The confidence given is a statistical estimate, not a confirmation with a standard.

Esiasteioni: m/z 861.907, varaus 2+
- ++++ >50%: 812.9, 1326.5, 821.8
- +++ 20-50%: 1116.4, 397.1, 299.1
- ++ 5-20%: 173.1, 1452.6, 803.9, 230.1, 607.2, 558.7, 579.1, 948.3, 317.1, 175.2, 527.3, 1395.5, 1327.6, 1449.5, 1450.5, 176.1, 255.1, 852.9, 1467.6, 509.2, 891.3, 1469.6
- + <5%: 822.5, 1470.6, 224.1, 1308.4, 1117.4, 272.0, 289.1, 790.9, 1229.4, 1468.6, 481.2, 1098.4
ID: [TMT6plex]-S[Phospho]PLPAGPSSC[Carbamidomethyl]TSPR [high, 99%]
PTMs: a TMT 6/10/11-plex tag on the N-terminus, phosphorylation on S1 and carbamidomethylation on C10
Theoretical neutral mass: 1721.8011 Da
Explained intensity: 60%
Peak annotations: 812.9 p-H3PO4^2, 1326.5 y_13, 1116.4 y_11, 397.1 b_1, 607.2 b_3, 558.7 y_11^2, 579.1 a_3, 948.3 y_9, 175.2 y_1, 1327.6 y_13 M+1, 255.1 y_2-NH3, 852.9 p-H2O^2, 509.2 b_3-H3PO4, 891.3 y_8, 1308.4 y_13-H2O, 1117.4 y_11 M+1, 272.0 y_2, 1229.4 y_12, 1098.4 y_11-H2O

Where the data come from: The sample was taken from Homo sapiens. The experiment used Orbitrap Fusion as its mass spectrometer. Fragment m/z values are accurate only to about 0.5.